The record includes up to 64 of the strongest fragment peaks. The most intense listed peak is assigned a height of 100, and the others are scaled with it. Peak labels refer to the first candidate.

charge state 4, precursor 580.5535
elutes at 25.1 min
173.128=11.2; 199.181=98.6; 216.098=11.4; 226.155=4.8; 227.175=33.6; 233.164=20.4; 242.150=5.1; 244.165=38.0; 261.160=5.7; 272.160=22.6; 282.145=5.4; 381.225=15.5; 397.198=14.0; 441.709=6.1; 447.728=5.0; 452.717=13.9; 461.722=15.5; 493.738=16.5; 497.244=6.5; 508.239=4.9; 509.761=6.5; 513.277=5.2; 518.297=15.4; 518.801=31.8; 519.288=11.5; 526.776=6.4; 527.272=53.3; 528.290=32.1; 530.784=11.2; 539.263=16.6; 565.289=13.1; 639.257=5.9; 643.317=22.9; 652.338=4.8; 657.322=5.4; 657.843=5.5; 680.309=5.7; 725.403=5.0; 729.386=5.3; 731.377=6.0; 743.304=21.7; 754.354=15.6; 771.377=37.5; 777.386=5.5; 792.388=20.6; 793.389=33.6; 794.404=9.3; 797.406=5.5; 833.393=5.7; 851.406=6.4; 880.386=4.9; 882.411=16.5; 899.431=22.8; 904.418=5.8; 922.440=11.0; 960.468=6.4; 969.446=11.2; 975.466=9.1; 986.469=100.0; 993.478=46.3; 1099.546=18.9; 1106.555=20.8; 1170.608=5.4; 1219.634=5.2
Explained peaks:
244.17	y(2) +PK
381.23	y(3) +H
528.29	y(4) +F
643.32	y(5) +D
771.38	y(6) +Q
899.43	y(7) +Q
986.47	y(8) +S
493.74	y(8)(2+)
1099.55	y(9) +I
1170.61	y(10) +A
777.39	y(15)(2+)
227.18	b(2) +II
1219.63	b(13)
226.16	y(2)-H2O
754.35	y(6)-NH3
882.41	y(7)-NH3
441.71	y(7)-NH3(2+)
969.45	y(8)-NH3
530.78	b(11)-NH3(2+)
960.47	b(19)-H2O(2+)
199.18	a(2)
216.10	int SQ
272.16	int AIS
Putative IDs:
  IILNSHSPAGSAAISQQDFHPK as its M+1 isotope [90%]
Formula: C102H160N30O32; Calculated monoisotopic mass: 2317.1815 Da; Matched intensity: 52%; Bond coverage: 11 of 21; Neutral mass: 2318.185 Da (M+1 peak)

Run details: The sample was taken from Homo sapiens. Sample conditions: run type: fraction series; strain: MHCC97H; material: cells; health: hepatocellular carcinoma; method: Q Exactive, data-dependent LC-MS/MS; fraction: fraction 11. Peptide fragmentation: HCD.